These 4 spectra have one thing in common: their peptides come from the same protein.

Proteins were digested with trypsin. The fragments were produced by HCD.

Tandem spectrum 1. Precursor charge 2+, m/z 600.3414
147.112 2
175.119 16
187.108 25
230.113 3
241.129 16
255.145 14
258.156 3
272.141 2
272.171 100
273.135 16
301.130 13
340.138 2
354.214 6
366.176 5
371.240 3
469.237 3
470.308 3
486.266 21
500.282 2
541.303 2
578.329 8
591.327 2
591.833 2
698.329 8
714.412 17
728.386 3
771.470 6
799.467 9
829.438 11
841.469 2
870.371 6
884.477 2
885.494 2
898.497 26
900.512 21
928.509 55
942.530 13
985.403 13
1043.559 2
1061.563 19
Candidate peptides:
#1 TRIDLTVEPR, probability 99%
Peak annotations: y2 272.171, b8 928.509, b4 486.266, a8 900.512, y6 714.412, y1 175.119, b2-NH3 241.129, y2-NH3 255.145, y8 942.530, y7 829.438, b7 799.467, a7 771.470, b3-NH3 354.214, b2 258.156, b4-NH3 469.237, b3 371.240, parent-NH3^2 591.833, y9-NH3^2 541.303, y4 500.282

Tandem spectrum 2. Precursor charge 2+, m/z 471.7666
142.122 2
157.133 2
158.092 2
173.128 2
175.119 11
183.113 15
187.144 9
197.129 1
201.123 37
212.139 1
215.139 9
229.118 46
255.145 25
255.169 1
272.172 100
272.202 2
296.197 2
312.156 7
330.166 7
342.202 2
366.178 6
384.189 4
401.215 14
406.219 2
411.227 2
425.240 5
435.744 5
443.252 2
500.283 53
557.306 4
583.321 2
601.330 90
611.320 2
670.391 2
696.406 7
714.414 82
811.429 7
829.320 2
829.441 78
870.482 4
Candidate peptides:
#1 IDLTVEPR, probability 99%
Peak annotations: y2 272.172, y5 601.330, y6 714.414, y7 829.441, y4 500.283, b2 229.118, a2 201.123, y2-NH3 255.145, y3 401.215, y1 175.119, int. LT-CO 187.144, int. LT 215.139, y7-H2O 811.429, y6-H2O 696.406, int. DLT-H2O 312.156, int. DLT 330.166, b4-H2O 425.240, y3-NH3 384.189, b4 443.252, b3 342.202, y1-NH3 158.092, y5-H2O 583.321, y7-H2O^2 406.219, int. LT-H2O 197.129

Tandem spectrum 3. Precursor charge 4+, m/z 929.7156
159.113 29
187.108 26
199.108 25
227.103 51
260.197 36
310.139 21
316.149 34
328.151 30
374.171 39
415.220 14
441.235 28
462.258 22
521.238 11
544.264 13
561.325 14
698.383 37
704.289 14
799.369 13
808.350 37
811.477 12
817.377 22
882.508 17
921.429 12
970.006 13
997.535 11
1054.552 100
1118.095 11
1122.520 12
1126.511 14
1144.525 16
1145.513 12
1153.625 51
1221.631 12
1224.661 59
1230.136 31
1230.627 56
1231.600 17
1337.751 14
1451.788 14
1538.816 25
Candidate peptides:
#1 SVEVEC(+57.02)LPTEIPEFFTADISNLAVGDALHVSDIK, probability 99%
Peak annotations: y10 1054.552, y12 1224.661, y23^2 M+1 1230.627, y11 1153.625, int. PE 227.103, int. PEF 374.171, y6 698.383, y2 260.197, b3 316.149, y23^2 1230.136, int. PTE 328.151, a2 159.113, int. LPTE 441.235, b2 187.108, y15 1538.816, int. PT 199.108, y4 462.258, b7 817.377, int. PTE-H2O 310.139, y8 882.508, b10 1144.525, y5 561.325, b6 704.289, y14 1451.788, y13 1337.751, b10-H2O 1126.511, b4 415.220, b7-H2O 799.369, b5 544.264, y19^2 970.006, y23-NH3^2 1221.631, y7 811.477, y9 997.535, int. PEFF 521.238

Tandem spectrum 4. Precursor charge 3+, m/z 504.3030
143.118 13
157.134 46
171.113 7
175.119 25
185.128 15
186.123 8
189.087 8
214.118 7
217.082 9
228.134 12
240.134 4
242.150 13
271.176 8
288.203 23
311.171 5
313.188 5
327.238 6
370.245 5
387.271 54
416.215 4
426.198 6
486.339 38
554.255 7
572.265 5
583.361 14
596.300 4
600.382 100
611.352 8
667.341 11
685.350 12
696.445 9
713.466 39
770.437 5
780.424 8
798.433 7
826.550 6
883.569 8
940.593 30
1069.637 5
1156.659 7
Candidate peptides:
#1 AIGLSEGGLLNVVLR, probability 99%
Peak annotations: y5 600.382, y3 387.271, a2 157.134, y6 713.466, y4 486.339, y9 940.593, y1 175.119, y2 288.203, b2 185.128, y5-NH3 583.361, b3 242.150, int. IG-CO 143.118, b8 685.350, int. LN 228.134, b8-H2O 667.341, y6-NH3 696.445, int. SE 217.082, y8 883.569, b9-H2O 780.424, y2-NH3 271.176, int. NV-CO 186.123, int. SE-CO 189.087, b9 798.433, y11 1156.659, int. IG 171.113, int. NV 214.118, y7 826.550, y10 1069.637, int. NVV 313.188, a9 770.437, y3-NH3 370.245

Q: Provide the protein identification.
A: Large ribosomal subunit protein bL25 (rplY, Q6MJR4, Bdellovibrio bacteriovorus).

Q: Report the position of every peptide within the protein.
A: TRIDLTVEPR (3-12), IDLTVEPR (5-12), AIGLSEGGLLNVVLR (115-129), SVEVECLPTEIPEFFTADISNLAVGDALHVSDIK (130-163).

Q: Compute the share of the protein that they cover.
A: 59 of 212 amino acid residues (28%).